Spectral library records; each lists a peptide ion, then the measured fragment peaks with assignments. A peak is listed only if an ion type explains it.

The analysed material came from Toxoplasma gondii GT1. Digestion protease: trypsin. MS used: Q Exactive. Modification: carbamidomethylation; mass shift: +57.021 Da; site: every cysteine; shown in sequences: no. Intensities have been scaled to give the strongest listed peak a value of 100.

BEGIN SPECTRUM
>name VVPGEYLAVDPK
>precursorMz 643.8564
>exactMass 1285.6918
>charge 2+
102.055(12)(imm. E) 129.102(43)(y1-H2O) 130.087(8)(y1-NH3) 136.076(13)(imm. Y) 147.113(17)(y1)
171.149(34)(a2) 199.144(13)(b2) 226.155(12)(y2-H2O) 244.166(100)(y2) 254.151(10)(internal-VPG)
284.124(23)(internal-PGE) 447.190(17)(internal-PGEY) 458.259(8)(y4) 529.294(11)(y5) 544.784(23)(y10 2+)
560.271(14)(internal-PGEYL) 631.310(15)(internal-PGEYLA) 805.441(11)(y7) 934.496(6)(y8) 991.505(16)(y9)
1088.567(14)(y10)
END SPECTRUM
How sure: 99%